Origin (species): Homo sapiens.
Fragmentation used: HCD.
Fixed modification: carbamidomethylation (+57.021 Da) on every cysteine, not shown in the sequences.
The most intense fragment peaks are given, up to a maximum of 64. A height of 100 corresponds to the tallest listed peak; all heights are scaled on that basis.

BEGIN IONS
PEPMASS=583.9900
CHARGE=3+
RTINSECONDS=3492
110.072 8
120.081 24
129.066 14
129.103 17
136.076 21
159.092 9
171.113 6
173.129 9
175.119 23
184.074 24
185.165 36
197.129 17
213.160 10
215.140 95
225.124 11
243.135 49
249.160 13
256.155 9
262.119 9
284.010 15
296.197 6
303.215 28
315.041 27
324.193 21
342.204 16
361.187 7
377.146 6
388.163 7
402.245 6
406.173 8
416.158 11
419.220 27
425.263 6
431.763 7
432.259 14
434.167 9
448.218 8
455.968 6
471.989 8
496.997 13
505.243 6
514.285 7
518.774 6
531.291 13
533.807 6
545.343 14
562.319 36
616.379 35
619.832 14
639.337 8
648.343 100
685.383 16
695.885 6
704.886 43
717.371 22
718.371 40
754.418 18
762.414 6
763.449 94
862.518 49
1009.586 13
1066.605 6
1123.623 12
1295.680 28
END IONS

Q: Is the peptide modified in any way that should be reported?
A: No modification to report.

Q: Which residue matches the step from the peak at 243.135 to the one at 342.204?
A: Measured gap 99.069 versus residue mass 99.068: a match to valine (V).

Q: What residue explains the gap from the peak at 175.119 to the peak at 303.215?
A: The peaks are 128.096 apart, matching lysine (K) with residue mass 128.095.

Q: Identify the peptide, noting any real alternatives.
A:
- EIVIGDGGFVFALEKR [confident]

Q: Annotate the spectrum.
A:
ion	m/z
immonium F	120.08
internal IG	171.11
y1+	175.12
internal IV-CO	185.17
internal IV	213.16
a2+	215.14
b2-H2O+	225.12
b2+	243.14
internal GGF	262.12
y2+	303.22
b3-H2O+	324.19
b3+	342.20
internal GGFV	361.19
internal DGGF	377.15
y7++	431.76
y3+	432.26
y9++	533.81
y4+	545.34
y10++	562.32
y5+	616.38
y11++	619.83
y12-H2O++	639.34
y12++	648.34
y13-H2O++	695.89
y13++	704.89
y14++	754.42
y6+	763.45
y7+	862.52
y8+	1009.59
y9+	1066.61
y10+	1123.62
y12+	1295.68

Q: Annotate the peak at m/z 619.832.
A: What appears at m/z 619.832 is y11++, namely the last 11 residues (DGGFVFALEKR), charge 2+.

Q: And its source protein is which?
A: Betaine--homocysteine S-methyltransferase 1 (BHMT, Q93088), residues 21 to 36.